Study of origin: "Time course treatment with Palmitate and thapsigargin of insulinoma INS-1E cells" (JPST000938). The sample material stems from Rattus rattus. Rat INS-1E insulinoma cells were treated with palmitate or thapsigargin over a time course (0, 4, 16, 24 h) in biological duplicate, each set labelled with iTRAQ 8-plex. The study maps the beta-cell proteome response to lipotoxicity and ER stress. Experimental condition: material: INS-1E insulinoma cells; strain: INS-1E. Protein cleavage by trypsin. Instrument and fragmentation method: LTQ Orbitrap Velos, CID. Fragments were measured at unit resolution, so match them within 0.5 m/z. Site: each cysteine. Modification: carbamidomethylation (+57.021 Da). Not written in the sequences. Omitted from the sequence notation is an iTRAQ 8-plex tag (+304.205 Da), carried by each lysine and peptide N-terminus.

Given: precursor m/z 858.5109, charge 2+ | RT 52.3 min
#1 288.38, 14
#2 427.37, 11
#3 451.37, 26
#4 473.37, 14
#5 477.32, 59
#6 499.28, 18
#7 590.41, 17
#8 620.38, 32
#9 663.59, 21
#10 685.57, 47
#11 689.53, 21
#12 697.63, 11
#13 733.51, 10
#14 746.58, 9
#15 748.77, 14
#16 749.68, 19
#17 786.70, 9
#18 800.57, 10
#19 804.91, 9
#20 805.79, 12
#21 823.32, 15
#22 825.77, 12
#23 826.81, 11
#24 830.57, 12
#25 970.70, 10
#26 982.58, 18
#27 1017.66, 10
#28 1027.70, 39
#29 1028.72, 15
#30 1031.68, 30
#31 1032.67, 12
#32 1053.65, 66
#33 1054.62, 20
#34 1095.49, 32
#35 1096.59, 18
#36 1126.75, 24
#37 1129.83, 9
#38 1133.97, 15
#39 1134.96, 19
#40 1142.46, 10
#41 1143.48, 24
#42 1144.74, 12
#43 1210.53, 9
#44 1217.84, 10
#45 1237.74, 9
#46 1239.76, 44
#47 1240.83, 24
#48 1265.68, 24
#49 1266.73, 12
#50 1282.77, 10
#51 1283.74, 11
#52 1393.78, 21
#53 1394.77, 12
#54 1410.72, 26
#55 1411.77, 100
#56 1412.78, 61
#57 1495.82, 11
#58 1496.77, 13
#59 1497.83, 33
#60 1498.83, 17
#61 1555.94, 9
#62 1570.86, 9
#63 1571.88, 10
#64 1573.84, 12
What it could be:
1. GDLVGGLDIVK, carrying a sodium ion in place of a proton (+21.982 Da) at an undetermined site - 90%
Protein match: Glutaredoxin-3 (Glrx3, Q9JLZ1) | Residues: 311-321 | Neutral mass: 1715.007 Da
Marked peaks: b8 (1053.65); b2 (477.32); y9 (1239.76); y7 (1027.70); y9 2+ (620.38); y1 (451.37); y9 13C (1240.83); y8 (1126.75); b10 (1265.68); y3 (663.59); b4 (689.53); b8 13C (1054.62); b3 (590.41); y7 13C (1028.72); b10 13C (1266.73); y6 (970.70); y4 (800.57); b5 (746.58); a10 (1237.74)